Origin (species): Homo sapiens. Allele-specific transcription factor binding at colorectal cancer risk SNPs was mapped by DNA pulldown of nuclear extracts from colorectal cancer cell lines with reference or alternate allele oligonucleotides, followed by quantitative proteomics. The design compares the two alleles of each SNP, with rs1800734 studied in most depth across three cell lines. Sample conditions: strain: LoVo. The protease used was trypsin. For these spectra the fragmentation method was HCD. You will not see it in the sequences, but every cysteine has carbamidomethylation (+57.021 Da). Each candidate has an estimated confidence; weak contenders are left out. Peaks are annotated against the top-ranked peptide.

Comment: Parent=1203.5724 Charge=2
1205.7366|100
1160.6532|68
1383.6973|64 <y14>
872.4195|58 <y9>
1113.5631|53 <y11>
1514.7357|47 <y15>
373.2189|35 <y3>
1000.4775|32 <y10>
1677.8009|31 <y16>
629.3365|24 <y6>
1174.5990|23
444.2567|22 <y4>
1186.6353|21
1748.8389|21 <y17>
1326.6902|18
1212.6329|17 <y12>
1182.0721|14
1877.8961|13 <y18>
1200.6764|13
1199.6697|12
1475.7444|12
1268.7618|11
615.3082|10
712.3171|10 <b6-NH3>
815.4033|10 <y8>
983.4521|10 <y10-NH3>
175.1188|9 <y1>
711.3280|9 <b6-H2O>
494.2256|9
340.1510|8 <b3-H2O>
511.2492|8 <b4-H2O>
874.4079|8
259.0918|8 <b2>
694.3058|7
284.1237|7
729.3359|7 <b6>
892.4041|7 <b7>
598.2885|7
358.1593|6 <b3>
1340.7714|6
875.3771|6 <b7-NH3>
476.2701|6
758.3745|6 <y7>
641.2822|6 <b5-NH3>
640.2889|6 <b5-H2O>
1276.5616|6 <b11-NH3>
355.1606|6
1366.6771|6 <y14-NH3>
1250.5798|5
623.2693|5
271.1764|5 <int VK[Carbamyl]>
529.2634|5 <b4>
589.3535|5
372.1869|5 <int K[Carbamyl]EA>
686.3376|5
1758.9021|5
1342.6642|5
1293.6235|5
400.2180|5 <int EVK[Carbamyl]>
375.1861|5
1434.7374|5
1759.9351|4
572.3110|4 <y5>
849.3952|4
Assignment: EEVK[Carbamyl]EAYMGNVLQGGEGQAPTR, 0.95
Molecular formula: C100H160N30O37S; Monoisotopic mass: 2405.1281 Da; Matched intensity: 58%; Protein match: Acetyl-CoA acetyltransferase, mitochondrial (ACAT1, P24752); Residues: 84-105; Organism: Homo sapiens; Observed mass: 2405.130 Da